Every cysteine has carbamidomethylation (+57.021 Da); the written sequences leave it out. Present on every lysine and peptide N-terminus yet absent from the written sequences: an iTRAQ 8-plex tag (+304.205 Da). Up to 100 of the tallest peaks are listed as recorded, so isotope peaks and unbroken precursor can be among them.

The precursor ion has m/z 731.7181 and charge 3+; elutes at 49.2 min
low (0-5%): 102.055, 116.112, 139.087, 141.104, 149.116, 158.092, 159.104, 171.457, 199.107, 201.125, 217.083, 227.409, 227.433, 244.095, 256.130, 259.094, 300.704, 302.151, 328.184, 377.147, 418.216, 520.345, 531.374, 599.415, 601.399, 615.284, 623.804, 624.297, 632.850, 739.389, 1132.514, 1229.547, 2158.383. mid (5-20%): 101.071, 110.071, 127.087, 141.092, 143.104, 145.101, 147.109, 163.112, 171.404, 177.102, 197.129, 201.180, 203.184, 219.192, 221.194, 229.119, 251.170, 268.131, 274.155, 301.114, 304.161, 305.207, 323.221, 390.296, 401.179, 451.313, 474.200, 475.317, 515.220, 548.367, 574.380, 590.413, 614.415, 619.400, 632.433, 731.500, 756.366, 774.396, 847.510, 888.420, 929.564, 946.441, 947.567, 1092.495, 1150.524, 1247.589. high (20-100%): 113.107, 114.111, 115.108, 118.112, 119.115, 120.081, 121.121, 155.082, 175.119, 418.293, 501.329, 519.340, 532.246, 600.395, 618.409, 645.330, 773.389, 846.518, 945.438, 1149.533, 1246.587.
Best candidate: LTVIDTPGFGDQINNER
Confidence: 99%
Modified residues: only the fixed ones
Elemental formula: C88[13C]7H153N26[15N]O32
Explained intensity: 72%
Backbone bonds with an ion: 14 of 16
Protein match: Neuronal-specific septin-3 (SEPTIN3, A0A8C2PGB6)
Residues: 574-590
Peaks accounted for: 115.108 (tag reporter) | 418.293 (b1) | 618.409 (b3) | 519.340 (b2) | 114.111 (tag reporter) | 118.112 (tag reporter) | 846.518 (b5) | 155.082 (int(PG)) | 113.107 (tag reporter) | 773.389 (y6) | 945.438 (y8) | 119.115 (tag reporter) | 501.329 (b2-H2O) | 121.121 (tag reporter) | 532.246 (y4) | 1149.533 (y10) | 175.119 (y1) | 1246.587 (y11) | 645.330 (y5) | 600.395 (b3-H2O) | 756.366 (y6-NH3) | 888.420 (y7) | 474.200 (int(PGFGD)) | 1247.589 (y11 iso1) | 590.413 (a3) | 1092.495 (y9) | 229.119 (int(ID)) | 127.087 (int(PG-CO)) | 390.296 (a1) | 515.220 (y4-NH3) | 947.567 (b6) | 946.441 (y8 iso1) | 101.071 (Q immonium) | 401.179 (y3-NH3) | 301.114 (int(GDQ)) | 774.396 (y6 iso1) | 929.564 (b6-H2O) | 304.161 (y2) | 102.055 (E immonium) | 158.092 (y1-NH3) | 520.345 (b2 iso1) | 256.130 (int(TPG)) | 201.125 (int(TV)) | 601.399 (b3-H2O iso1) | 217.083 (int(DT)) | 199.107 (int(TP)) | 302.151 (int(PGF)) | 116.112 (tag reporter) | 623.804 (y11²⁺) | 377.147 (int(GFGD)) | 1132.514 (y10-NH3) | 615.284 (y11-NH3²⁺) | 328.184 (int(VID)) | 1229.547 (y11-NH3)

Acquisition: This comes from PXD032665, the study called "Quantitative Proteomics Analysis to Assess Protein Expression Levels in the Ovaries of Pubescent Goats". Taxonomy: Capra hircus. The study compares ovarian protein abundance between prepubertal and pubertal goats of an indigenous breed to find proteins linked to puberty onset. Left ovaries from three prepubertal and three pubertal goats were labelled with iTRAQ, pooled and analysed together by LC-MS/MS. Conditions of this sample: strain: Anhui white goat; material: ovary; itraq mix: prepubertal and pubertal ovaries. The digestion used trypsin. The experiment used Q Exactive HF as its mass spectrometer.